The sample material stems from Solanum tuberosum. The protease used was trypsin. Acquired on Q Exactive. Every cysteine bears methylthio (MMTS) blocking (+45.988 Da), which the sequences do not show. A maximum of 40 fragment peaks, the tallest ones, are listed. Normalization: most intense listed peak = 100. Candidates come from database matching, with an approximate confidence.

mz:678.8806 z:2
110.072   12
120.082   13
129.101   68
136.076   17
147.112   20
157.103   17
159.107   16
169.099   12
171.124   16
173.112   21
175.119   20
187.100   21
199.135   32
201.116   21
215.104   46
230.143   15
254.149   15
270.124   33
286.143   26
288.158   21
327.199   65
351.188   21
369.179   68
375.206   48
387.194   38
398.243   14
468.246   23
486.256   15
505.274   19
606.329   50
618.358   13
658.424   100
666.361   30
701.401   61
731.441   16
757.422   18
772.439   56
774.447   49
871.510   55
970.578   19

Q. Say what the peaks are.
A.
* 147.11 = y1 +K
* 375.21 = y3 +PM
* 701.40 = y6 +PTK
* 772.44 = y7 +A
* 871.51 = y8 +V
* 970.58 = y9 +V
* 215.10 = b2 +VD
* 286.14 = b3 +A
* 387.19 = b4 +T
* 486.26 = b5 +V
* 129.10 = y1-H2O
* 369.18 = b4-H2O
* 468.25 = b5-H2O
* 398.24 = internal-APTK

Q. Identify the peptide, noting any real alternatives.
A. VDATVVAPTKPMK
Match confidence: almost certain

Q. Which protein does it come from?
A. RRM domain-containing protein (KY290_015774, A0ABQ7VVB5), residues 12 to 24.